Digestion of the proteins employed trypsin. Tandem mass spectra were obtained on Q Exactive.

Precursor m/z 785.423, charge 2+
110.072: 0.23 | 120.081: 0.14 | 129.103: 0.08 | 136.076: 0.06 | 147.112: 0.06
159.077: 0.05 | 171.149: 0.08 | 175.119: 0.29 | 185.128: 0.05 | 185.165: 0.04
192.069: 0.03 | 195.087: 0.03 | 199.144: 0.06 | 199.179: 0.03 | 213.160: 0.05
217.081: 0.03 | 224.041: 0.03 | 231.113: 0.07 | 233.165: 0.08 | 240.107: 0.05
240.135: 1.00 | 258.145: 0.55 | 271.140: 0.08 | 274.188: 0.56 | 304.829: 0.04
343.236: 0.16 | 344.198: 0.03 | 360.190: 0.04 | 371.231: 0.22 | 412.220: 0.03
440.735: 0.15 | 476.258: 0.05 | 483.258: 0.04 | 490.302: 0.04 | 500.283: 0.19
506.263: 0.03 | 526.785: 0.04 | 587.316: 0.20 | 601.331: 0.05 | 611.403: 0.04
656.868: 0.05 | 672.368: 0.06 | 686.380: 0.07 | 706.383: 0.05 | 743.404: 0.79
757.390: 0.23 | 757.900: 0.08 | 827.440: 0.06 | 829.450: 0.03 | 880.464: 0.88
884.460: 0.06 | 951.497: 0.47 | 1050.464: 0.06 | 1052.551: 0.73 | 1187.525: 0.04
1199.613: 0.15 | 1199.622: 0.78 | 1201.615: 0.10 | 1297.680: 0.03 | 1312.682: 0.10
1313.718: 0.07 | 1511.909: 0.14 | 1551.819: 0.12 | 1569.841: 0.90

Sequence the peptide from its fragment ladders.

At charge 2+, a precursor m/z of 785.423 gives a neutral mass of 1568.831 Da.

The y series is read from the C-terminus and starts from water plus a proton (19.018):
y1 175.119: +156.101 = R
y2 274.188: +99.069 = V
y4 500.283: +226.095 = a gap that may be E + P (this step gives no order)
y5 587.316: +87.033 = S
y6 686.380: +99.064 = V
y7 743.404: +57.024 = G
y8 880.464: +137.060 = H
y9 951.497: +71.033 = A
y10 1052.551: +101.054 = T
y11 1199.613: +147.062 = F
y12 1312.682: +113.069 = L/I
Difference between MH+ and the last y ion: 257.16 = a gap that may be E + K, or R + T (this step gives no order)

The b ladder begins at 1.007 (a proton) and is read from the N-terminus:
b2 159.077: +158.070 = a gap that may be A + S, or G + T (this step gives no order)
b3 258.145: +99.068 = V
b4 371.231: +113.086 = L/I
b 827.440: +456.209 = an unread stretch
b 884.460: +57.020 = G

That gives [158.070]VLFTAHGVS[226.095]VR; these steps do not settle the rest. L is written for L/I.

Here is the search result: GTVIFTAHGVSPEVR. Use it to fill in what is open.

158.070 Da is GT, whose residues add up to 158.069.
226.095 Da is PE, whose residues add up to 226.095.
The whole peptide comes to 1568.831 Da, against 1568.831 measured.

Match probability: 0.99
Labelled peaks:
110.072 → imm H
120.081 → imm F
159.077 → b2
175.119 → y1
185.165 → int VI-28
195.087 → int HG
213.160 → int VI
240.135 → b3-18
258.145 → b3
274.188 → y2
343.236 → a4
371.231 → b4
440.735 → y8(2+)
476.258 → y9(2+)
483.258 → y4-17
500.283 → y4
526.785 → y10(2+)
587.316 → y5
601.331 → b6-18
672.368 → b7-18
686.380 → y6
706.383 → y13(2+)
743.404 → y7
827.440 → b8
880.464 → y8
884.460 → b9
951.497 → y9
1052.551 → y10
1199.613 → y11
1312.682 → y12
1569.841 → precursor